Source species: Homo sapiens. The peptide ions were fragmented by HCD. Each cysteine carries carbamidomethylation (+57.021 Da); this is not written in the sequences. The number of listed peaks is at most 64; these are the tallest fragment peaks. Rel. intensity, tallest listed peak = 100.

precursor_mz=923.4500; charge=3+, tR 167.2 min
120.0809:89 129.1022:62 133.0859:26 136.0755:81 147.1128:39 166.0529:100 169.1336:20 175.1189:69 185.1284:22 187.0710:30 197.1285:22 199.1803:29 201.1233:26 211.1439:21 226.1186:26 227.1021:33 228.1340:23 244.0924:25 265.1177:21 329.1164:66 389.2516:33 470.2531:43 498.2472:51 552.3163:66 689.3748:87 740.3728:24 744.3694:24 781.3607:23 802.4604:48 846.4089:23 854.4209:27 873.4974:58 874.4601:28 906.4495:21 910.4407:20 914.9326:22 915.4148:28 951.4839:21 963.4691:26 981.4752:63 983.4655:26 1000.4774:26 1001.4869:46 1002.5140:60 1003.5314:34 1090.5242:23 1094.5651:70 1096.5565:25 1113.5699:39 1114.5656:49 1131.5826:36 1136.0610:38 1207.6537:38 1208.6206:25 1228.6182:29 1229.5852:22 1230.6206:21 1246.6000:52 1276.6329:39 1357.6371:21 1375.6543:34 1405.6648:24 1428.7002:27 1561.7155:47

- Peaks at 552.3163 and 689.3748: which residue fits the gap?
  Between the peaks lies a gap of 137.0585, matching histidine (H), for which the residue mass is 137.0589.

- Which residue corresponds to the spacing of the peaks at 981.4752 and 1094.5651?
  That is a gap of 113.0899, so it matches leucine or isoleucine (L/I) (residue mass 113.0841).

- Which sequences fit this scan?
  {"FVNHPQ[Deamidated]VSALLGEEDEEALHYLTR": 0.99}

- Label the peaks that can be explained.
  175.1189 (y1); 389.2516 (y3); 552.3163 (y4); 689.3748 (y5); 802.4604 (y6); 873.4974 (y7); 1131.5826 (y9); 1246.6000 (y10); 1375.6543 (y11); 1561.7155 (y13); 781.3607 (y13^2+); 1136.0610 (y20^2+); 498.2472 (b4); 910.4407 (b8); 981.4752 (b9); 1094.5651 (b10); 1207.6537 (b11); 1113.5699 (y9-H2O); 1114.5656 (y9-NH3); 1229.5852 (y10-NH3); 1357.6371 (y11-H2O); 963.4691 (b9-H2O); 470.2531 (a4); 185.1284 (internal AL); 187.0710 (internal GE); 227.1021 (internal PQ[Deamidated]); 120.0809 (imm(F)); 136.0755 (imm(Y))